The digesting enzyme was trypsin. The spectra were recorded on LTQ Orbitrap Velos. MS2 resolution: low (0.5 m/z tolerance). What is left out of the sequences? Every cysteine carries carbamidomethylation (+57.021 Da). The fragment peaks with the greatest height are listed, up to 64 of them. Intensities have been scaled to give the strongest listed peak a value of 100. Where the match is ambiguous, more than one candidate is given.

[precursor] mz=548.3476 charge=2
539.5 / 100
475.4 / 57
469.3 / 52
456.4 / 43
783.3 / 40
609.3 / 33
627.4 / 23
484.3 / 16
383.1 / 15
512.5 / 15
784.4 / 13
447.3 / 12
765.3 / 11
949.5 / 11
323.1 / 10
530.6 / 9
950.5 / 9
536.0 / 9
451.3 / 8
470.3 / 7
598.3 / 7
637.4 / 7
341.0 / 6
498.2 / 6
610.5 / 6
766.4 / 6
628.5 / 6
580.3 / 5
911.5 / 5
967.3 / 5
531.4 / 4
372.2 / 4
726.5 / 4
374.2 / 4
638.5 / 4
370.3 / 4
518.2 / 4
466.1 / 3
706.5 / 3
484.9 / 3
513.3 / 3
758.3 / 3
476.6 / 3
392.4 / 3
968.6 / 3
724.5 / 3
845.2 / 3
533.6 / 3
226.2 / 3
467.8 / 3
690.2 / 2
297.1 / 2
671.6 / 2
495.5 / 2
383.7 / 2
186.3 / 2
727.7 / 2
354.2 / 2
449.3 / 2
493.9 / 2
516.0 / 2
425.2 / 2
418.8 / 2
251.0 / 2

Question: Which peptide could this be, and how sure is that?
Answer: ALKGKEPPKK
Confidence: near certain, 99%
Also possible: none close

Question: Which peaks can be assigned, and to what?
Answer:
y3-H2O 354.2
b4 370.3
y3 372.2
y7-H2O^2 383.1
y8-H2O^2 447.3
y4-H2O 451.3
y8^2 456.4
y4 469.3
b9^2 475.4
b5 498.2
prec-H2O^2 539.5
y5-H2O 580.3
y5 598.3
b6-H2O 609.3
b6-H2O iso1 610.5
b6 627.4
b6 iso1 628.5
b7-H2O 706.5
b7 724.5
y6 726.5
y7 783.3
y7 iso1 784.4
y8 911.5
b9 949.5

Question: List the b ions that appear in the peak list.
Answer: b4, b5, b6, b7 and b9.

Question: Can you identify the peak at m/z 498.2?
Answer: The peak at m/z 498.2 is the ion b5, which here means the first 5 residues (ALKGK), charge 1+.

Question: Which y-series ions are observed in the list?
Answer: y3, y4, y5, y6, y7 and y8.